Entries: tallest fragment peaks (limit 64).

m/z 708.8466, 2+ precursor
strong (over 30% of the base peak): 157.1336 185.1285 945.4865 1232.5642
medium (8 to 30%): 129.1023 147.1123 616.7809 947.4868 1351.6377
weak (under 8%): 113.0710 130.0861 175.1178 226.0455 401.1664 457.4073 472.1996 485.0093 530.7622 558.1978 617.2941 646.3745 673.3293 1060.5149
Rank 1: AIGDDPSDEELKK (confidence 0.99)
Formula: C59H97N15O25 | Share of listed intensity explained: 87% | Cleavages seen: 6 of 12 | Taxon: Drosophila melanogaster | Observed mass: 1415.679 Da
Fragment annotation: 147.1123 [y1] | 646.3745 [y5] | 945.4865 [y8] | 1060.5149 [y9] | 530.7622 [y9 2+] | 1232.5642 [y11] | 616.7809 [y11 2+] | 673.3293 [y12 2+] | 185.1285 [b2] | 472.1996 [b5] | 129.1023 [y1-H2O] | 130.0861 [y1-NH3] | 157.1336 [a2] | 401.1664 [internal-IGDD]

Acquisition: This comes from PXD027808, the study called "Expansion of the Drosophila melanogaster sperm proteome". Species of origin: Drosophila melanogaster. Recorded for this sample: strain: w1118; material: sperm from seminal vesicles; time: 7 days old; medium: cornmeal medium. Protein digestion was performed with trypsin. Instrument for these spectra: Q Exactive.